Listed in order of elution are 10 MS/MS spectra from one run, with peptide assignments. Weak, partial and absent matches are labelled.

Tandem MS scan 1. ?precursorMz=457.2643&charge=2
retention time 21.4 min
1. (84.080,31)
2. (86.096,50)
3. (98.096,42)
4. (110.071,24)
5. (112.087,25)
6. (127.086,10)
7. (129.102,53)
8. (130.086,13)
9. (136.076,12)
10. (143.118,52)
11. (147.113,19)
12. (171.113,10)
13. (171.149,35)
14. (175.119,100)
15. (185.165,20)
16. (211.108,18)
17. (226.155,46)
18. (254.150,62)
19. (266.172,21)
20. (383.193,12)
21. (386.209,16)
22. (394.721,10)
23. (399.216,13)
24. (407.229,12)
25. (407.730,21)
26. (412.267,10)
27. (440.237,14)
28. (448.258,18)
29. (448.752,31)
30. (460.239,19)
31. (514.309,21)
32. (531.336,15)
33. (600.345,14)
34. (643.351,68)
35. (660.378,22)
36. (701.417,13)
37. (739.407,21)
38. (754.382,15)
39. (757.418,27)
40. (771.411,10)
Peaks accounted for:
* 175.12 = y1
* 531.34 = y4
* 266.17 = y4++
* 660.38 = y5
* 394.72 = y6++
* 254.15 = b2
* 383.19 = b3
* 739.41 = b6
* 514.31 = y4-NH3
* 643.35 = y5-NH3
* 771.41 = y6-NH3
* 386.21 = y6-NH3++
* 98.10 = a1
* 226.16 = a2
* 448.26 = prec-H2O++
* 448.75 = prec-NH3++
* 86.10 = Imm-L/I
* 112.09 = Imm-R-NH3
Interpretation: [+26.0157]-VQESLRR
Match confidence: probable, 90%
Calculated monoisotopic mass: 912.5141 Da
Precursor error: -0.1 ppm
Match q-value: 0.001

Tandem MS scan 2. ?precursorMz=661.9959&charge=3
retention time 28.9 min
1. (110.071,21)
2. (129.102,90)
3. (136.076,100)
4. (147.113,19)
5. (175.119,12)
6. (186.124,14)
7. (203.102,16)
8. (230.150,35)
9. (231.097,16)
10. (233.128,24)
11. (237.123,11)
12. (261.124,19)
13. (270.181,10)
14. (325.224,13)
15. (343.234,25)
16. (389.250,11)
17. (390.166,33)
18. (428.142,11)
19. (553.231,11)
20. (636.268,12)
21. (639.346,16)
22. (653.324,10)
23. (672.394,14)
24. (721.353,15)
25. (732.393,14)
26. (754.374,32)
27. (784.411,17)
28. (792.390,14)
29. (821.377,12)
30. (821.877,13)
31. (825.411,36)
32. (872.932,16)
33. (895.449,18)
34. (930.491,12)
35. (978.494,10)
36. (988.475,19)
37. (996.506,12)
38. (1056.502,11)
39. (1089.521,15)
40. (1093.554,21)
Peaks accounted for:
* 147.11 = y1
* 389.25 = y3
* 639.35 = y5
* 754.37 = y6
* 825.41 = y7
* 988.48 = y8
* 1089.52 = y9
* 821.38 = y13++
* 230.15 = b2
* 343.23 = b3
* 732.39 = b6
* 895.45 = b7
* 996.51 = b8
* 129.10 = y1-H2O
* 186.12 = y2-H2O
* 325.22 = b3-H2O
* 978.49 = b8-H2O
* 233.13 = PY-CO internal
* 261.12 = PY internal
* 390.17 = PYE internal
* 553.23 = PYEY internal
* 136.08 = Imm-Y
* 821.88 = y13++ isotope
Interpretation: TKLPYEYTYADSYK[+57.0215]GK
Match confidence: favoured, 75%

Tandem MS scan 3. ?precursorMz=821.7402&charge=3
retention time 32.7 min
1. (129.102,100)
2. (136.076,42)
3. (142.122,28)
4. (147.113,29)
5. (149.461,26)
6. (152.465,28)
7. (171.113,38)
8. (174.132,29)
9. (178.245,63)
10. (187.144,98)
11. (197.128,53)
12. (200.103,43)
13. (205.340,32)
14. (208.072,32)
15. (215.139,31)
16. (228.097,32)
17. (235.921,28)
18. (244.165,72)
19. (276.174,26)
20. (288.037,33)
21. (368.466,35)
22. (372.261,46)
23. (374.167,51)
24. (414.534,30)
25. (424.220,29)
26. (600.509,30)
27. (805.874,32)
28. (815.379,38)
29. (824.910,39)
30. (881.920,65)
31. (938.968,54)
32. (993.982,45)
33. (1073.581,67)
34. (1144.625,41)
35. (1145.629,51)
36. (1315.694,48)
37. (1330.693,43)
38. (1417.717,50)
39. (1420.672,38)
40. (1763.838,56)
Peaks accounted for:
* 147.11 = y1
* 244.17 = y2
* 372.26 = y3
* 1073.58 = y9
* 1144.63 = y10
* 1330.69 = y12
* 1417.72 = y13
* 881.92 = y16++
* 215.14 = b2
* 129.10 = y1-H2O
* 993.98 = y18-NH3++
* 197.13 = b2-H2O
* 187.14 = a2
* 374.17 = SSAQ internal
* 1145.63 = y10 isotope
Interpretation: ITSSAQIDTESDAAESTLQE[+14.0157]KPK
Match confidence: outside chance, 20%
Alternatives: ITSSAQIDTESDAAE[+14.0157]STLQEKPK, outside chance, 20%
The doubt is over which residue is modified.

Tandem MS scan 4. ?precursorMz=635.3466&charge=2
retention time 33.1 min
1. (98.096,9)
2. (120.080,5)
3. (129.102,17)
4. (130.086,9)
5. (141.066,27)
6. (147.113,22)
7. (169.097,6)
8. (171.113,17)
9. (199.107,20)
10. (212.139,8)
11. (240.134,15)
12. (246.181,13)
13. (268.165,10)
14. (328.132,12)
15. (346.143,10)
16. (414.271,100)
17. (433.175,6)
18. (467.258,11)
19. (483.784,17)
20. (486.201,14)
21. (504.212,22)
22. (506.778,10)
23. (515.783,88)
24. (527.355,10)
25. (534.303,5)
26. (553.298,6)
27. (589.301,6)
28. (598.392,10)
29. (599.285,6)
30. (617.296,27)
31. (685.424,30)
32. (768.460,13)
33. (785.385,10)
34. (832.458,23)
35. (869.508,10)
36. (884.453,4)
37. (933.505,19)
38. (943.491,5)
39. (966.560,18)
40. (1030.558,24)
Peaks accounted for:
* 147.11 = y1
* 246.18 = y2
* 414.27 = y4
* 527.36 = y5
* 598.39 = y6
* 685.42 = y7
* 832.46 = y8
* 933.51 = y9
* 467.26 = y9++
* 1030.56 = y10
* 515.78 = y10++
* 141.07 = b2
* 240.13 = b3
* 129.10 = y1-H2O
* 130.09 = y1-NH3
* 768.46 = y8-CH4SO
* 869.51 = y9-CH4SO
* 966.56 = y10-CH4SO
* 483.78 = y10-CH4SO++
* 506.78 = y10-H2O++
* 212.14 = a3
* 169.10 = PA internal
* 171.11 = AV internal
* 199.11 = PT internal
* 268.17 = PAV internal
* 328.13 = PTM[+15.9949]-H2O internal
* 346.14 = PTM[+15.9949] internal
* 433.18 = PTM[+15.9949]S internal
* 504.21 = PTM[+15.9949]SA internal
* 617.30 = PTM[+15.9949]SAI internal
Interpretation: [+26.0157]-GGVPTM[+15.9949]SAIPAVK
Match confidence: probable, 85%
Calculated monoisotopic mass: 1268.6799 Da
Precursor error: -1.0 ppm
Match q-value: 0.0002

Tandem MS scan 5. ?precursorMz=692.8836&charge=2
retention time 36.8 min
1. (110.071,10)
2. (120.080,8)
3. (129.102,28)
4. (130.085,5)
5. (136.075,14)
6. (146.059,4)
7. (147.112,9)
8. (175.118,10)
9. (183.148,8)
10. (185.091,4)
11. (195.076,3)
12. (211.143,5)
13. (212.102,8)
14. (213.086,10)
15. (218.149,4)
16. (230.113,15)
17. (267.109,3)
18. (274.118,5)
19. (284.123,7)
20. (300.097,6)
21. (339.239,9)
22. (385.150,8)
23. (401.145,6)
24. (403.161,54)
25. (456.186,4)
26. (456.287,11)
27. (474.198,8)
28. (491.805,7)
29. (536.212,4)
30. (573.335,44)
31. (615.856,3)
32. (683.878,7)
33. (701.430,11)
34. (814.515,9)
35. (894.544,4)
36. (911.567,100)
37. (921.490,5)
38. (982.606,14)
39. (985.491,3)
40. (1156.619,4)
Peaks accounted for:
* 175.12 = y1
* 573.34 = y5
* 701.43 = y6
* 814.52 = y7
* 911.57 = y8
* 456.29 = y8++
* 474.20 = b4
* 894.54 = y8-NH3
* 456.19 = b4-H2O
* 683.88 = prec-H2O++
* 183.15 = PL-CO internal
* 211.14 = PL internal
* 339.24 = PLK internal
Interpretation: EGWTPLKP[+15.9949]TLAR
Match confidence: outside chance, 35%

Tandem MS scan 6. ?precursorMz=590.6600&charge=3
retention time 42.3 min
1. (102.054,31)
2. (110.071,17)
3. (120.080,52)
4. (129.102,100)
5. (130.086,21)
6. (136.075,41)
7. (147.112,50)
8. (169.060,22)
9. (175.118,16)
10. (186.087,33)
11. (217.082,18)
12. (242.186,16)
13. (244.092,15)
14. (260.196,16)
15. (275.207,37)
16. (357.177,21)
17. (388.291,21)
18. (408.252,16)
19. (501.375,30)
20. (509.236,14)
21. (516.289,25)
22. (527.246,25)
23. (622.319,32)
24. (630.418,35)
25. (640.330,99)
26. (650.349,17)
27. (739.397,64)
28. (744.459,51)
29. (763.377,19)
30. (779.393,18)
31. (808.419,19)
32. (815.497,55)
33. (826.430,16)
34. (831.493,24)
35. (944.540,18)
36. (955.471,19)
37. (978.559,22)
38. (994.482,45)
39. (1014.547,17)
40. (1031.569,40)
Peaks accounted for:
* 147.11 = y1
* 275.21 = y2
* 388.29 = y3
* 501.38 = y4
* 630.42 = y5
* 744.46 = y6
* 815.50 = y7
* 408.25 = y7++
* 944.54 = y8
* 1031.57 = y9
* 516.29 = y9++
* 527.25 = b5
* 640.33 = b6
* 739.40 = b7
* 826.43 = b8
* 955.47 = b9
* 129.10 = y1-H2O
* 130.09 = y1-NH3
* 1014.55 = y9-NH3
* 509.24 = b5-H2O
* 622.32 = b6-H2O
* 808.42 = b8-H2O
* 186.09 = AN internal
* 217.08 = SE internal
* 242.19 = KL internal
* 244.09 = NE internal
* 357.18 = NEL internal
* 102.05 = Imm-E
Interpretation: [-18.0106]-ETADKLVSEANELIKK
Match confidence: favoured, 65%

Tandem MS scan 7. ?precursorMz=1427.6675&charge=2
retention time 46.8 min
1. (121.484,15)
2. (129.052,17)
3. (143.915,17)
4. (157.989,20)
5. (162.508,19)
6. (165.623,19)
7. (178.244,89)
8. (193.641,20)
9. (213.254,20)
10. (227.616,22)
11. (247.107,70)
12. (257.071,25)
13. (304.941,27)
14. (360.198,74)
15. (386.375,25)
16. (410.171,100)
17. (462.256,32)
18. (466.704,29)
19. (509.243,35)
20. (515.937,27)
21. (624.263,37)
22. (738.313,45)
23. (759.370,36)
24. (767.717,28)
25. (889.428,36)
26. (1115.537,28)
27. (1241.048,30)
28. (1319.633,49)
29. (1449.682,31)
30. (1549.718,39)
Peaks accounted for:
* 360.20 = y3
* 759.37 = y7
* 1115.54 = y10
* 1319.63 = y12
* 1549.72 = y14
* 247.11 = b2
* 410.17 = b3
* 509.24 = b4
* 624.26 = b5
* 738.31 = b6
Interpretation: [+26.0157]-YGYVDNLPNDKTEGFNIENAVDANR
Match confidence: uncertain, 40%

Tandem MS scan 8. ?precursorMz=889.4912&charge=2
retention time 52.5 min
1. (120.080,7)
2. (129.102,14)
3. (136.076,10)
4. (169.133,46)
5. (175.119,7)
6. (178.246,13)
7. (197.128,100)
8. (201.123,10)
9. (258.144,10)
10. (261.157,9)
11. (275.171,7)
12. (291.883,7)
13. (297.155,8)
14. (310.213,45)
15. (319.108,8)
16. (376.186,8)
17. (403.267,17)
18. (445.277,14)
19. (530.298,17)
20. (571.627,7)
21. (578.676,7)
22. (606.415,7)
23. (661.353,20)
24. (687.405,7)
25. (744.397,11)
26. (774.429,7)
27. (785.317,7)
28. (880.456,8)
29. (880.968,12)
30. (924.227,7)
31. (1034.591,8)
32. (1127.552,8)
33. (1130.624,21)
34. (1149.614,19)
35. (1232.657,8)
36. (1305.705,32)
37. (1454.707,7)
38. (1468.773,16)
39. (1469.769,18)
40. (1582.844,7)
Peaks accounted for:
* 275.17 = y2
* 403.27 = y3
* 661.35 = y5
* 774.43 = y6
* 1034.59 = y8
* 1149.61 = y9
* 1305.71 = y11
* 1468.77 = y12
* 197.13 = b2
* 310.21 = b3
* 530.30 = b5
* 744.40 = b7
* 129.10 = y1-H2O
* 258.14 = y2-NH3
* 169.13 = a2
* 376.19 = DFL internal
* 120.08 = Imm-F
* 136.08 = Imm-Y
* 1469.77 = y12 isotope
Interpretation: [+26.0157]-VALYGVDFLIEEKQK
Match confidence: probable, 90%
Calculated monoisotopic mass: 1776.9662 Da
Precursor error: +0.9 ppm
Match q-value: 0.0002

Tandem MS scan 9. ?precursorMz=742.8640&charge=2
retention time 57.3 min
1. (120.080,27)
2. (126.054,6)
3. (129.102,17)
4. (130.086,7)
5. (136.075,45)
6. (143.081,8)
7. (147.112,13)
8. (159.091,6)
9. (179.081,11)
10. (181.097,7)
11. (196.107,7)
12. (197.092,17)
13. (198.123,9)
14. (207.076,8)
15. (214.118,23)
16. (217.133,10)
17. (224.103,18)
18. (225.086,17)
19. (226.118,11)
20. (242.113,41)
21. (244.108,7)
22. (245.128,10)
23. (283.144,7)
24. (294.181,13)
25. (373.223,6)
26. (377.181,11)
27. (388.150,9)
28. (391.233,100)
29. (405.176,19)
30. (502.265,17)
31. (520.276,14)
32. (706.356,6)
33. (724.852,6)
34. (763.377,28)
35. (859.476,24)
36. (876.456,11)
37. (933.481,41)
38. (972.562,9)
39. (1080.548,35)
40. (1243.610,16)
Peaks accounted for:
* 147.11 = y1
* 294.18 = y2
* 391.23 = y3
* 520.28 = y4
* 706.36 = y5
* 763.38 = y6
* 876.46 = y7
* 933.48 = y8
* 1080.55 = y9
* 1243.61 = y10
* 242.11 = b2
* 405.18 = b3
* 129.10 = y1-H2O
* 130.09 = y1-NH3
* 373.22 = y3-H2O
* 502.27 = y4-H2O
* 224.10 = b2-H2O
* 225.09 = b2-NH3
* 388.15 = b3-NH3
* 143.08 = a1
* 214.12 = a2
* 377.18 = a3
* 217.13 = PF-CO internal
* 244.11 = GW internal
* 245.13 = PF internal
* 120.08 = Imm-F
* 136.08 = Imm-Y
* 159.09 = Imm-W
Interpretation: [+42.0106]-QAYFGLGWEPFK
Match confidence: favoured, 65%

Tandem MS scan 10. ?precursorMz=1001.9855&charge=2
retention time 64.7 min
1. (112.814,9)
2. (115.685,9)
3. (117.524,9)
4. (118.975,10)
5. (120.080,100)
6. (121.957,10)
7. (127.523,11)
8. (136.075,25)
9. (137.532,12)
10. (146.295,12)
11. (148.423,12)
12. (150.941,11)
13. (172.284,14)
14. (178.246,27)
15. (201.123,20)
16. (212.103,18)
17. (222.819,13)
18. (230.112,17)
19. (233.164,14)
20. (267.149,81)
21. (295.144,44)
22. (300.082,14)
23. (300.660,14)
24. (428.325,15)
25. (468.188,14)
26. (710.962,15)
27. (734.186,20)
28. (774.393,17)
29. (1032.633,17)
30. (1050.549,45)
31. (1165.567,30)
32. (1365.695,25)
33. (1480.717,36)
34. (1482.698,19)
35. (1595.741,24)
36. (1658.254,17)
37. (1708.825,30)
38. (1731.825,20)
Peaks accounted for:
* 774.39 = y6
* 1050.55 = y8
* 1165.57 = y9
* 1365.70 = y11
* 1480.72 = y12
* 1595.74 = y13
* 1708.83 = y14
* 295.14 = b2
* 267.15 = a2
* 201.12 = SL internal
* 120.08 = Imm-F
* 136.08 = Imm-Y
Interpretation: FFLDDSLDYIERIDEL
Match confidence: probable, 90%
Formula: C92H135N19O31
Calculated monoisotopic mass: 2001.9571 Da
Precursor error: -0.3 ppm
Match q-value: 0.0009

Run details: Origin (species): Prevotella intermedia ATCC 25611 = DSM 20706. Sample conditions: strain: ATCC 25611; medium: brain-heart infusion and tryptic soy broth with hemin, vitamin K and cysteine; time: 24 h growth. Proteins were proteolysed with trypsin. Data acquired on Orbitrap Fusion Lumos.